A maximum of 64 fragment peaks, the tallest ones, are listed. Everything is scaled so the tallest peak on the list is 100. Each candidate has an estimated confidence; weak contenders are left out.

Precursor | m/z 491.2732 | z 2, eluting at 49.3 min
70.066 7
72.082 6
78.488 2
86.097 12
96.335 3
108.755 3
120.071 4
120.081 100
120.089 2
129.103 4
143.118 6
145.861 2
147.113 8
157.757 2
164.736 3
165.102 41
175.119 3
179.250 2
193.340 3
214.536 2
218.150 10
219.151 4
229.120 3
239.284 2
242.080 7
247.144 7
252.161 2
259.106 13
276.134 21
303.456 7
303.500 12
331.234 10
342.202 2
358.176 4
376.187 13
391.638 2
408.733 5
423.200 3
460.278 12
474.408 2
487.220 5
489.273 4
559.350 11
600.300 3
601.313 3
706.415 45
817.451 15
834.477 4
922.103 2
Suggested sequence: FQFVELAK (0.99)
PTMs: none
Calculated monoisotopic mass: 980.5331 Da
Intensity explained: 70%
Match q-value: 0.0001
Protein: Phenylalanine--tRNA ligase beta subunit (beta-PheRS, Q9VCA5)
Protein positions: 97-104
Neutral mass: 980.532 Da
Order taken from the database: none
What each peak is:
70.066 7 unknown
72.082 6 imm(V)
78.488 2 unknown
86.097 12 imm(L/I)
96.335 3 unknown
108.755 3 unknown
120.071 4 unknown
120.081 100 imm(F)
120.089 2 unknown
129.103 4 y1-H2O+
143.118 6 unknown
145.861 2 unknown
147.113 8 y1+
157.757 2 unknown
164.736 3 unknown
165.102 41 unknown
175.119 3 unknown
179.250 2 unknown
193.340 3 unknown
214.536 2 unknown
218.150 10 y2+
219.151 4 internal FV-CO
229.120 3 internal VE
239.284 2 unknown
242.080 7 unknown
247.144 7 internal FV
252.161 2 unknown
259.106 13 b2-NH3+
276.134 21 b2+
303.456 7 unknown
303.500 12 unknown
331.234 10 y3+
342.202 2 internal VEL
358.176 4 internal FVE-H2O
376.187 13 internal FVE
391.638 2 unknown
408.733 5 y7-H2O++
423.200 3 b3+
460.278 12 y4+
474.408 2 unknown
487.220 5 unknown
489.273 4 internal FVEL
559.350 11 y5+
600.300 3 unknown
601.313 3 unknown
706.415 45 y6+
817.451 15 y7-NH3+
834.477 4 y7+
922.103 2 unknown

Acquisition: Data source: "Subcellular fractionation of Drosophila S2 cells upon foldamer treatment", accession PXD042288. Material from Drosophila melanogaster was analysed. Recorded for this sample: material: cultured cells; medium: Schneider's Drosophila medium; time: 48 h. Digestion of the proteins employed trypsin. Spectra from Q Exactive HF, fragmentation method HCD.